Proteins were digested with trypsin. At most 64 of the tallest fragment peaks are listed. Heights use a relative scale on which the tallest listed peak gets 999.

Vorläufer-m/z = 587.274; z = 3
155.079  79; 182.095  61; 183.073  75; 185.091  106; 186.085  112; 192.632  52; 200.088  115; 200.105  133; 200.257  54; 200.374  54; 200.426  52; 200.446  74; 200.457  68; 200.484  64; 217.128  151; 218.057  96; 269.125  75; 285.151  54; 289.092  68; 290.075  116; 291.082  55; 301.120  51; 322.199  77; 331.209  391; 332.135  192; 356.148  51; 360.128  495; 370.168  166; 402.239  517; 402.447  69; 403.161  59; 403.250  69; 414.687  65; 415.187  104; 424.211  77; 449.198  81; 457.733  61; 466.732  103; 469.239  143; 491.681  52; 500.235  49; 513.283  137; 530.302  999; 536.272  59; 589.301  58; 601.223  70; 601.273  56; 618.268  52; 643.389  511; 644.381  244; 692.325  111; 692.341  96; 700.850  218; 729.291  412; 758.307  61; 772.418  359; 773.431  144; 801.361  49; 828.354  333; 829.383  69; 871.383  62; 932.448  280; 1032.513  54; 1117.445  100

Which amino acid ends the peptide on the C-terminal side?
R, that is, arginine.

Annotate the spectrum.
y3 +GVR at 331.209, y4 +A at 402.239, y5 +Q at 530.302, y6 +I at 643.389, y6^2+ at 322.199, y7 +E at 772.418, y8 +C(cam) at 932.448, y8^2+ at 466.732, y13^2+ at 700.850, b3 +AAG at 200.105, b4 +C(cam) at 360.128, b7 +PSG at 601.223, b8 +Q at 729.291, b9 +V at 828.354, b11 +C(cam)E at 1117.445, y5-NH3 at 513.283, y8-H2O^2+ at 457.733, y13-NH3^2+ at 692.341, b3-H2O at 182.095, a4 at 332.135, internal PS at 185.091, internal GQ at 186.085, internal GC(cam) at 218.057, internal GQV at 285.151, internal AGC(cam) at 289.092, internal C(cam)E at 290.075, internal PSGQ at 370.168, internal C(cam)EI at 403.161, internal PSGQV at 469.239, y7 iso1 at 773.431

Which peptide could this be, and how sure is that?
AAGC(cam)PSGQVC(cam)EIQAGVR, very high